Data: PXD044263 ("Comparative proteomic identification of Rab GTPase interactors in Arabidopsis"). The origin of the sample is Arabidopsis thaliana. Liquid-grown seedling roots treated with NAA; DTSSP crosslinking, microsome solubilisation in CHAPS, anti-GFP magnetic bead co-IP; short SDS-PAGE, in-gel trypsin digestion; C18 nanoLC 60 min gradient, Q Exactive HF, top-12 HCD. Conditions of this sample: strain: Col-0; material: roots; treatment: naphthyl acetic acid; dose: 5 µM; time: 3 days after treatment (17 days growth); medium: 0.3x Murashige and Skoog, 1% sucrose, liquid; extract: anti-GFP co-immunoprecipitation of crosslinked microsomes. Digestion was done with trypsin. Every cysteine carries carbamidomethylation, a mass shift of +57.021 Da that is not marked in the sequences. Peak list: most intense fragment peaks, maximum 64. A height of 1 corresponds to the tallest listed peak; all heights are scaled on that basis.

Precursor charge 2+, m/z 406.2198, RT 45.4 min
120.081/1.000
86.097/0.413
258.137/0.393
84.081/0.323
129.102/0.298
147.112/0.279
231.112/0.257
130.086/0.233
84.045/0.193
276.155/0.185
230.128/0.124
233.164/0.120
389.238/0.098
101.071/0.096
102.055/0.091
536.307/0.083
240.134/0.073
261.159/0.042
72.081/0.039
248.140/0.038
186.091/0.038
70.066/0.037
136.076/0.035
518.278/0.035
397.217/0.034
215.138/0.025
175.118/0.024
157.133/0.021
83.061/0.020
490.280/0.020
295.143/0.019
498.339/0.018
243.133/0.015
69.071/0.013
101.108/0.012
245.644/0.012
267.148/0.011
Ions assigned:
immonium P	70.066
immonium E-H2O	84.045
immonium K-NH3	84.081
immonium L/I	86.097
immonium K	101.108
immonium E	102.055
y1-H2O	129.102
y1-NH3	130.086
y1	147.112
y2	276.155
y3	389.238
prec-H2O^2	397.217
b5-H2O	518.278
Best candidate: TSHPIEK, 90%
Monoisotopic mass: 810.4236 Da
Precursor error: +1.8 ppm
Explained intensity: 47%
Bonds covered: 3 of 6
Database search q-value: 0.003
Observed mass: 810.425 Da
Order not fixed by the main ion series: T1-P4